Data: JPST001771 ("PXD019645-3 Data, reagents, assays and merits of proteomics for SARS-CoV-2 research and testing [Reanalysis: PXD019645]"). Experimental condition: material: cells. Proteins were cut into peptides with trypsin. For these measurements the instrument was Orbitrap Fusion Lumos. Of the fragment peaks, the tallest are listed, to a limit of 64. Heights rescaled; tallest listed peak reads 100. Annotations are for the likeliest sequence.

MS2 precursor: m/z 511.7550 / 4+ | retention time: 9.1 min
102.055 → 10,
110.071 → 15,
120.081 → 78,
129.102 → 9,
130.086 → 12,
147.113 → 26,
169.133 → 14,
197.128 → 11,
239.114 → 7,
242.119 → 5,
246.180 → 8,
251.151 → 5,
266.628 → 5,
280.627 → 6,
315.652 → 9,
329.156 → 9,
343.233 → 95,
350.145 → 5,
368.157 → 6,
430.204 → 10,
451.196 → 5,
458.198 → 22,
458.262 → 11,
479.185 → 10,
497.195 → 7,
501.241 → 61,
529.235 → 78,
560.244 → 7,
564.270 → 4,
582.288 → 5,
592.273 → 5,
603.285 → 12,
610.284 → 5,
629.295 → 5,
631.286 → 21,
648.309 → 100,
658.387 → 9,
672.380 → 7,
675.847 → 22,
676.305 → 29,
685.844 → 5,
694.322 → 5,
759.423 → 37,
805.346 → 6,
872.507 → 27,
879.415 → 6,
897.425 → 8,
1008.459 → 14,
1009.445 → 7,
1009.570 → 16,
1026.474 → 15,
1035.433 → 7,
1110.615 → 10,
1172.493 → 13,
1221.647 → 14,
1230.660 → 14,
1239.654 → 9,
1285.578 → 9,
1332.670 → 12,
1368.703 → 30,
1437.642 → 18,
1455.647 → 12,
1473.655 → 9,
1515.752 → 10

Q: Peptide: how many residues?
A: The peptide has 18 residues.

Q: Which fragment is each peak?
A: 147.113 is y1 | 246.180 is y2 | 343.233 is y3 | 458.262 is y4 | 759.423 is y7 | 872.507 is y8 | 1009.570 is y9 | 1110.615 is y10 | 1239.654 is y11 | 1368.703 is y12 | 1515.752 is y13 | 329.156 is b3 | 458.198 is b4 | 529.235 is b5 | 676.305 is b6 | 805.346 is b7 | 1035.433 is b9 | 1172.493 is b10 | 1285.578 is b11 | 1473.655 is b13 | 129.102 is y1-H2O | 130.086 is y1-NH3 | 1221.647 is y11-H2O | 675.847 is y12-H2O++ | 1455.647 is b13-H2O | 430.204 is a4 | 501.241 is a5 | 648.309 is a6 | 169.133 is int PV-CO | 197.128 is int PV | 239.114 is int TH | 251.151 is int HL | 350.145 is int ETH-H2O | 368.157 is int ETH | 497.195 is int EETH | 102.055 is imm E | 110.071 is imm H | 120.081 is imm F

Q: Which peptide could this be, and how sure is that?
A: GDREAFEETHLTSLDPVK
Probability correct: 99%

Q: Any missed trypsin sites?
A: Count: 1. Location: after R3.